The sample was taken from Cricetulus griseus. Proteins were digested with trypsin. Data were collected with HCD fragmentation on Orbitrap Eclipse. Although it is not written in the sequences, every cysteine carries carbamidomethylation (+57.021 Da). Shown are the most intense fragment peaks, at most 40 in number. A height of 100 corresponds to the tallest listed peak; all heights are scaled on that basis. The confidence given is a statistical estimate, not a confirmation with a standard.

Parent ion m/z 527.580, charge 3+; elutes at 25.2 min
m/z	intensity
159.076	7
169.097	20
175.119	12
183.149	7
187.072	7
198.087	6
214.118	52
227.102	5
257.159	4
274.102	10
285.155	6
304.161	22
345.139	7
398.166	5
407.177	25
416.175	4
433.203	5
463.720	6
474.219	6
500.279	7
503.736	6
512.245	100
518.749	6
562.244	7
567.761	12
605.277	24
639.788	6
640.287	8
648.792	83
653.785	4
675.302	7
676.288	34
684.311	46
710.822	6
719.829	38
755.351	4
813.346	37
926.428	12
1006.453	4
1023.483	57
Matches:
1. AAAASGEPLHNEEER [99%]
Molecular formula: C64H101N21O26; Theoretical neutral mass: 1579.7227 Da; Matched intensity: 92%; Bonds covered: 13 of 14; Observed mass: 1579.718 Da; Order taken from the database: G6-E7
Ions assigned:
159.076	7	int. AS
169.097	20	n/a
175.119	12	y1+
183.149	7	n/a
187.072	7	int. GE
198.087	6	n/a
214.118	52	b3+
227.102	5	int. EP
257.159	4	a4+
274.102	10	int. SGE
285.155	6	b4+
304.161	22	y2+
345.139	7	int. ASGE
398.166	5	n/a
407.177	25	y6++
416.175	4	y3-NH3+
433.203	5	y3+
463.720	6	y7++
474.219	6	n/a
500.279	7	n/a
503.736	6	y8-NH3++
512.245	100	y8++
518.749	6	n/a
562.244	7	y4+
567.761	12	y9-H2O++
605.277	24	y10++
639.788	6	y11-H2O++
640.287	8	y11-H2O++ M+1
648.792	83	y11++
653.785	4	n/a
675.302	7	y12-H2O++
676.288	34	y5+
684.311	46	y12++
710.822	6	y13-H2O++
719.829	38	y13++
755.351	4	y14++
813.346	37	y6+
926.428	12	y7+
1006.453	4	y8-NH3+
1023.483	57	y8+